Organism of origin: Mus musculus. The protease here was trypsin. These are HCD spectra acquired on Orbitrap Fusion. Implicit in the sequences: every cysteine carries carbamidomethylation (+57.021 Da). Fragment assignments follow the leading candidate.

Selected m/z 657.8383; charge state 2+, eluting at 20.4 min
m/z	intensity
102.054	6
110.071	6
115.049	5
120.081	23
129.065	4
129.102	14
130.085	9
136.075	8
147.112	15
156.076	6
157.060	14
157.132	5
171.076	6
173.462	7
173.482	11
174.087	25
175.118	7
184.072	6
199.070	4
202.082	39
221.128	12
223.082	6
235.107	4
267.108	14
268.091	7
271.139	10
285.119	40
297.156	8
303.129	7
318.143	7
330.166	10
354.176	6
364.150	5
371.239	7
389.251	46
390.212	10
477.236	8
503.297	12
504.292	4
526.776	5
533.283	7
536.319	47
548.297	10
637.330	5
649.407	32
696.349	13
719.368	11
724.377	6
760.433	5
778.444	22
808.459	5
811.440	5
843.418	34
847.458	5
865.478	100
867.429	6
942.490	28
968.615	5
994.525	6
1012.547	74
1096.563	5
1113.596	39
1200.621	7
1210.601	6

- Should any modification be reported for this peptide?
  Modified: yes (a diglycine remnant of ubiquitin on K9).

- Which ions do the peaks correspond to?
  147.112 y1+ +K, 389.251 y2+ +K(+114.04), 536.319 y3+ +F, 649.407 y4+ +L, 778.444 y5+ +E, 865.478 y6+ +S, 1012.547 y7+ +F, 1113.596 y8+ +T, 1200.621 y9+ +S, 202.082 b2+ +NS, 303.129 b3+ +T, 129.102 y1-H2O+, 130.085 y1-NH3+, 371.239 y2-H2O+, 760.433 y5-H2O+, 994.525 y7-H2O+, 1096.563 y8-NH3+, 548.297 y8-H2O++, 184.072 b2-H2O+, 285.119 b3-H2O+, 174.087 a2+, 235.107 int(FS), 330.166 int(SEL), 364.150 int(FSE), 390.212 int(FK(+114.04)), 477.236 int(FSEL), 503.297 int(LFK(+114.04)), 102.054 Imm-E, 120.081 Imm-F

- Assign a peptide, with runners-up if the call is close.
  NSTFSELFK(+114.04)K
Match confidence: 99%
Next best: none found

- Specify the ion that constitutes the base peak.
  The peak at m/z 865.478 comes from y6+, that is, the last 6 residues (SELFKK), charge 1+.